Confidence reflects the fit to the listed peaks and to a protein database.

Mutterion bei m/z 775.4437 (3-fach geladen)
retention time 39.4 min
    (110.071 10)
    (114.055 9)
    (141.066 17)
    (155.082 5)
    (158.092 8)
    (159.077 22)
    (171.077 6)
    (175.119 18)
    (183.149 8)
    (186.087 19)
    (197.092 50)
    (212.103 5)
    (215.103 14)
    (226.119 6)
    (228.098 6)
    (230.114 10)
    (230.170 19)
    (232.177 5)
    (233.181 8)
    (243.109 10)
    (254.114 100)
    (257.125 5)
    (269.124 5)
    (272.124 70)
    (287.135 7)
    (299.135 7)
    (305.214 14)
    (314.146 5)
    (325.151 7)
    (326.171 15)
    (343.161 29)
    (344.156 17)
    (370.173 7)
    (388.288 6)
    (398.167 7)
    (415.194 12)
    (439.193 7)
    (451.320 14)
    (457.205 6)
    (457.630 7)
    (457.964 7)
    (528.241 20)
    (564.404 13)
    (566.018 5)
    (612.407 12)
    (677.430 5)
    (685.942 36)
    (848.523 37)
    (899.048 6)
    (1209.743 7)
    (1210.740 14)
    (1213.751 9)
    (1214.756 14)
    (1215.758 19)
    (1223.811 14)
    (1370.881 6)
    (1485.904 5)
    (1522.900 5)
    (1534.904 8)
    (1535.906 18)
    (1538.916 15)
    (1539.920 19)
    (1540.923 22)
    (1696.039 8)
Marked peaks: y1+ = 175.119; y5+ = 1223.811; y5++ = 612.407; y6+ = 1370.881; y6++ = 685.942; y7+ = 1485.904; y9+ = 1696.039; y9++ = 848.523; y10++ = 899.048; b1+ = 114.055; b2+ = 215.103; b3+ = 272.124; b4+ = 343.161; b5+ = 457.205; b6+ = 528.241; y1-NH3+ = 158.092; y6-NH3++ = 677.430; b2-H2O+ = 197.092; b3-H2O+ = 254.114; b4-H2O+ = 325.151; b5-H2O+ = 439.193; TG-H2O internal = 141.066; TG internal = 159.077; AN internal = 186.087; TGA-H2O internal = 212.103; TGA internal = 230.114; GAN internal = 243.109; ANA internal = 257.125; NAT-H2O internal = 269.124; NAT internal = 287.135; GANA internal = 314.146; PLD internal = 326.171; TGAN internal = 344.156; cleaved tag = 305.214
Top hit: [Acetyl]-ATGANATPLDFPSK[TMTpro]K[TMTpro]R
Assignment confidence: 0.99
Matched intensity: 67% | Bonds covered: 11 of 15 | Precursor neutral mass: 2323.309 Da | Stretches of unproven order: P8-L9, P12-K15

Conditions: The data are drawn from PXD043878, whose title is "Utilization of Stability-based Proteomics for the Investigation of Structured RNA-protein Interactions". The origin of the sample is Homo sapiens. Recorded for this sample: strain: LNCaP; material: nuclear lysate. Protein cleavage by trypsin. Precursors were fragmented using HCD; instrument: Orbitrap Exploris 480.